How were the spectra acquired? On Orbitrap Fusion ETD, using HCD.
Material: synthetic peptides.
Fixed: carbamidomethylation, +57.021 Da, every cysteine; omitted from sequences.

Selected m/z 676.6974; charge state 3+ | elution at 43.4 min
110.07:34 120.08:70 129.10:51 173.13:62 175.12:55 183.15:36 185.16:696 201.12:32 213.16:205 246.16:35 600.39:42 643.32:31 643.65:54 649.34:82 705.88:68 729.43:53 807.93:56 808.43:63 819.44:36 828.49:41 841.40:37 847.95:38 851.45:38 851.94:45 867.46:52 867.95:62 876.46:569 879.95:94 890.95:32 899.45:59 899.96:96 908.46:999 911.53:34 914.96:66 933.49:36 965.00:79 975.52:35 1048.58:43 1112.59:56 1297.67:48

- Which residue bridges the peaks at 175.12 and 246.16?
  Measured gap 71.04 versus residue mass 71.04: a match to alanine (A).

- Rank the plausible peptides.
  VIGGSGFLGQHM(+15.99)VEQLLAR, probability 99%

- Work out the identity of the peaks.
  110.07 is imm H; 120.08 is imm F; 175.12 is y1; 185.16 is a2; 213.16 is b2; 246.16 is y2; 600.39 is y5; 649.34 is y11^2; 705.88 is y12^2; 729.43 is y6; 807.93 is y14^2; 808.43 is y14^2 isotope; 828.49 is y7; 847.95 is y16-64^2; 876.46 is y17-64^2; 879.95 is y16^2; 899.45 is b10-17; 899.96 is y17-17^2; 908.46 is y17^2; 911.53 is y8-64; 965.00 is y18^2; 1048.58 is y9-64; 1112.59 is y9; 1297.67 is y11

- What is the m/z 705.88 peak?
  m/z 705.88 represents y12^2, namely the last 12 residues (LGQHMVEQLLAR), charge 2+.

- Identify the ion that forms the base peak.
  At m/z 908.46: y17^2, corresponding to the last 17 residues (GGSGFLGQHMVEQLLAR), charge 2+.

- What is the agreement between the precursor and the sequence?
  Using the theoretical m/z of 676.6947, one obtains an error of +4.0 ppm.